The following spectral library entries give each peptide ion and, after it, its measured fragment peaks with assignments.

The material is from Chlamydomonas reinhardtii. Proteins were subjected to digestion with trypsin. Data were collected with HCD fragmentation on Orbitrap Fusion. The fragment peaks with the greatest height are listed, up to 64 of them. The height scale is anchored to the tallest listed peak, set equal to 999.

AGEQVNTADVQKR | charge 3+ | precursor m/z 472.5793
129.066/246 <b2>
129.102/96
150.781/127
150.783/172
150.786/118
159.076/165 <int. GE-CO>
171.149/223
173.479/307
173.484/999
175.119/278 <y1>
187.071/242 <int. GE>
199.143/98
210.025/124
214.118/136 <int. VN>
240.098/212 <b3-H2O>
245.601/93
250.567/93
258.108/202 <b3>
272.171/95
315.129/100 <int. GEQ>
376.990/96
377.448/92
409.229/280 <y7^2>
431.272/111 <y3>
451.563/95
457.245/188 <y8-H2O^2>
466.251/731 <y8^2>
466.575/95 <p-H2O^3>
506.780/166 <y9-H2O^2>
515.785/533 <y9^2>
518.294/155
521.922/96
524.294/95
530.339/229 <y4>
570.809/270 <y10-H2O^2>
571.301/328 <y10-NH3^2>
579.814/145 <y10^2>
645.367/510 <y5>
664.834/134
672.846/355 <y12^2>
716.403/495 <y6>
718.655/93
734.384/115
746.361/452
748.660/102
775.914/103
782.663/102
813.293/99
815.466/102
817.451/286 <y7>
822.851/97
825.122/110
893.577/97
914.469/113 <y8-NH3>
931.495/374 <y8>
987.448/95
1030.560/127 <y9>
1032.831/95
1139.308/93
1202.819/96
1237.341/101
1270.905/96
1288.660/97
1352.647/102
Confidence: confident

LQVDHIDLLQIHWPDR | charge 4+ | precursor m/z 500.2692
110.071/83 <imm(H)>
131.118/42
169.133/41
173.481/999
173.485/216
175.119/64 <y1>
224.513/35
242.150/63 <b2>
250.285/35
253.092/36
289.659/37
338.153/35
341.991/36
356.173/53
373.788/35
387.198/125 <y3>
435.199/36
508.897/36
514.944/60 <y12^3>
523.375/36
528.190/35
542.458/38
553.285/54 <y13^3>
573.278/159 <y4>
580.304/52
586.309/183 <y14^3>
593.326/36
612.843/36
617.645/46
622.991/58
623.322/256
628.994/74 <y15^3>
636.898/41
646.841/68 <y10^2>
672.270/37
691.303/39
703.384/45 <y11^2>
710.337/84 <y5>
711.202/38
802.209/36
805.389/48
823.419/69 <y6>
892.856/36
934.500/39 <b8>
952.485/38
964.634/47
1012.967/39
1047.418/41
1121.571/37
1124.759/40
1201.818/36
1233.567/35
1238.594/47
1248.102/39
1299.380/37
1339.483/36
1343.258/36
1358.036/39
1420.372/41
1644.576/35
1646.312/36
1754.890/44
1794.104/43
1807.813/44
Confidence: confident

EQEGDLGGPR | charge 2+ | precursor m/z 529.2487
113.071/89
129.066/224
136.076/126
150.768/111
150.773/121
150.777/115
150.781/258
150.786/179
150.791/123
150.795/121
150.800/100
150.804/95
173.481/999
175.119/126 <y1>
181.101/79
186.587/82
187.258/86
195.076/90
199.940/77
203.837/81
206.045/81
212.103/97 <int. GGP>
226.936/90
240.097/308 <b2-H2O>
272.171/248 <y2>
329.193/249 <y3>
338.177/87
346.939/79
352.113/105
386.214/512 <y4>
411.821/81
468.113/81
474.077/87
480.223/83
486.591/88
493.756/92
494.899/97
499.298/569 <y5>
500.842/84
518.290/85
562.285/85
577.194/82
606.307/84
664.417/80
671.347/450 <y7>
672.145/79
682.118/97
699.359/130
704.163/89
715.155/78
724.784/83
740.937/80
749.500/99
781.346/213
782.381/128 <y8-H2O>
800.389/800 <y8>
842.838/78
862.572/85
870.206/89
911.425/84 <y9-NH3>
916.956/96
919.744/90
940.756/78
957.359/82
Confidence: confident

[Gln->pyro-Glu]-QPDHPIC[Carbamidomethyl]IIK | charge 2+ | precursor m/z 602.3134
110.071/120 <imm(H)>
129.102/112 <y1-H2O>
130.086/257 <y1-NH3>
133.043/135 <imm(C(cam))>
143.118/99
147.113/420 <y1>
173.479/637
173.484/999
196.303/76
222.999/76
225.097/73
260.197/330 <y2>
271.030/76
305.504/76
345.224/99
370.671/78
371.175/91 <int. PIC[Carbamidomethyl]>
373.281/76 <y3>
381.929/90
397.368/77
398.292/78
433.182/471 <a4>
440.757/136 <y7^2>
458.239/75
461.177/460 <b4>
484.258/152 <int. PIC[Carbamidomethyl]I>
498.270/101 <y8^2>
511.307/74
519.426/73
533.312/123 <y4>
564.271/74
570.031/77
584.772/74
592.798/131
593.307/147 <p-H2O^2>
643.320/97 <a6>
671.313/359 <b6>
676.586/73
684.870/81
696.522/80
729.383/72
737.608/72
740.336/150
743.447/687 <y6>
759.400/106
765.884/73
776.259/95
799.517/74
803.351/161 <a7>
831.346/481 <b7>
853.420/120
868.595/77
886.936/88
888.442/101
916.435/145 <a8>
944.429/551 <b8>
987.509/75
988.251/77
1040.438/98
1057.514/260 <b9>
1063.854/81
1064.005/73
1064.439/77
1207.057/95
Confidence: confident